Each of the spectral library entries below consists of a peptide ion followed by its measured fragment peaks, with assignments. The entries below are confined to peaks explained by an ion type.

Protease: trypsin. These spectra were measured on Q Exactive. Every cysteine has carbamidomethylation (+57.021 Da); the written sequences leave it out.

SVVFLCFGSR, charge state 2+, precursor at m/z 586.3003
(120.081 71.9) <Imm-F> | (159.113 88.6) <a2> | (175.120 41.0) <y1> | (187.107 78.6) <b2> | (274.120 8.7) <LC internal> | (286.176 13.0) <b3> | (466.244 9.3) <y4> | (626.274 44.3) <y5> | (739.351 61.2) <y6> | (886.424 100.0) <y7> |
(985.489 80.6) <y8>
Est. probability: 99%

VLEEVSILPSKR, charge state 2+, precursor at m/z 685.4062
(102.055 4.5) <Imm-E> | (175.119 35.0) <y1> | (183.149 50.1) <LP-CO internal> | (185.165 52.8) <a2> | (201.124 4.1) <SI internal> | (211.145 7.0) <LP internal> | (213.160 39.7) <b2> | (215.139 9.2) <LE-CO internal> | (241.082 3.6) <EE-H2O internal> | (243.133 16.7) <LE internal> |
(259.092 21.0) <EE internal> | (340.152 4.3) <EEV-H2O internal> | (342.203 15.6) <b3> | (358.163 10.9) <EEV internal> | (372.176 11.8) <LEE internal> | (443.248 8.7) <a4> | (471.242 26.3) <b4> | (487.298 47.3) <y4> | (570.317 9.7) <b5> | (579.327 9.4) <y10²⁺> |
(600.383 40.0) <y5> | (635.873 4.4) <y11²⁺> | (713.469 19.8) <y6> | (800.498 100.0) <y7> | (899.565 54.4) <y8> | (1028.610 33.3) <y9> | (1157.655 46.0) <y10>
Est. probability: 99%

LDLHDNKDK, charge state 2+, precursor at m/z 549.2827
(110.071 49.8) <Imm-H> | (129.103 100.0) <y1-H2O> | (130.086 39.3) <y1-NH3> | (147.113 75.2) <y1> | (201.123 31.5) <a2> | (229.118 31.4) <b2> | (251.150 12.1) <LH internal> | (253.092 9.5) <HD internal> | (262.139 22.1) <y2> | (366.175 8.1) <DLH internal> |
(369.679 28.5) <y6-H2O²⁺> | (378.685 66.8) <y6²⁺> | (435.227 54.6) <y7²⁺> | (473.198 9.9) <DNKD internal> | (492.740 27.8) <y8²⁺> | (495.231 10.4) <HDNK internal> | (504.274 19.1) <y4> | (594.289 8.9) <b5> | (602.280 6.8) <y5-NH3> | (619.307 45.3) <y5> |
(738.348 9.4) <y6-H2O> | (756.365 45.4) <y6> | (869.438 7.8) <y7> | (984.485 8.2) <y8>
Est. probability: 99%

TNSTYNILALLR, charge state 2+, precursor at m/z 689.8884
(136.076 88.8) <Imm-Y> | (175.119 100.0) <y1> | (216.098 66.2) <b2> | (472.323 17.0) <y4> | (585.408 83.0) <y5> | (698.492 17.5) <y6> | (812.534 81.2) <y7> | (975.591 76.5) <y8> | (1076.638 23.3) <y9> | (1163.678 65.6) <y10>
Est. probability: 99%

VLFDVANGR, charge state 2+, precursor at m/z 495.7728
(120.081 62.1) <Imm-F> | (171.113 22.7) <VA internal> | (175.119 26.3) <y1> | (185.165 87.2) <a2> | (213.160 32.8) <b2> | (235.108 5.7) <FD-CO internal> | (263.102 8.8) <FD internal> | (417.221 30.7) <y4> | (516.289 61.2) <y5> | (631.315 56.9) <y6> |
(778.383 100.0) <y7> | (891.459 17.2) <y8>
Est. probability: 99%